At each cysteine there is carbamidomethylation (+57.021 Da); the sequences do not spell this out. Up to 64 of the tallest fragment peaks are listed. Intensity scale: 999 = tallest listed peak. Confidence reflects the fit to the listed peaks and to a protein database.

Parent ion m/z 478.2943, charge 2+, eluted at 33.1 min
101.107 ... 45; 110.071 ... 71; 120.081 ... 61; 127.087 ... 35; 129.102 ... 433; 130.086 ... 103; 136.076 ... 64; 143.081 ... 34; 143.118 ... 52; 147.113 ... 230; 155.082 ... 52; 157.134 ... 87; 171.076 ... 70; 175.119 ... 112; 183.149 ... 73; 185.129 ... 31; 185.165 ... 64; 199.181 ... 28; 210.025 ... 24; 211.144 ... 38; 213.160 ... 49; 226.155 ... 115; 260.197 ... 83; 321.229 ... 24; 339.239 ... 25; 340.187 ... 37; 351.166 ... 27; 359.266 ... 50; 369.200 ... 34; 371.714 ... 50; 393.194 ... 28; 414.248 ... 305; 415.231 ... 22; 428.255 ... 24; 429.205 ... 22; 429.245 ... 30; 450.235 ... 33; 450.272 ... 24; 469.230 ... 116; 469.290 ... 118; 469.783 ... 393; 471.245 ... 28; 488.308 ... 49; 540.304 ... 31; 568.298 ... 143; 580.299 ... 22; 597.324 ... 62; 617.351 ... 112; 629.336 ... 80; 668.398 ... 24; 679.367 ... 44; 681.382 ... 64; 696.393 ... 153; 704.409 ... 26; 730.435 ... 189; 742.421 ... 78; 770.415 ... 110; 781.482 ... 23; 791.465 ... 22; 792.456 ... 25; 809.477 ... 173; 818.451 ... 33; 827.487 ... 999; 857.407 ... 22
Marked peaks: 147.113 y1+ +K, 260.197 y2+ +L, 359.266 y3+ +V, 488.308 y4+ +E, 617.351 y5+ +Q(+0.98), 730.435 y6+ +I, 827.487 y7+ +P, 414.248 y7++, 226.155 b2+ +KP, 339.239 b3+ +I, 597.324 b5+ +Q(+0.98)E, 696.393 b6+ +V, 809.477 b7+ +L, 129.102 y1-H2O+, 130.086 y1-NH3+, 321.229 b3-H2O+, 450.272 b4-H2O+, 580.299 b5-NH3+, 679.367 b6-NH3+, 340.187 b6-NH3++, 791.465 b7-H2O+, 792.456 b7-NH3+, 101.107 a1+, 668.398 a6+, 781.482 a7+, 469.290 prec-H2O++, 469.783 prec-NH3++, 183.149 int(PI-CO), 185.165 int(VL-CO), 211.144 int(PI), 213.160 int(VL), 469.230 int(PIQ(+0.98)E), 471.245 int(IQ(+0.98)EV), 568.298 int(PIQ(+0.98)EV), 681.382 int(PIQ(+0.98)EVL)
Best hit: KPIQ(+0.98)EVLK (confident)
Mods: deamidation on Q4
Chemical formula: C44H78N10O13
Precursor mass error: -1.0 ppm
Precursor neutral mass: 954.574 Da

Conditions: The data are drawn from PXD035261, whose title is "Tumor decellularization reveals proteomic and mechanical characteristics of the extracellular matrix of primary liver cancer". Origin (species): Homo sapiens. Digestion was done with trypsin. The instrument was Orbitrap Fusion Lumos, and the fragmentation method was HCD.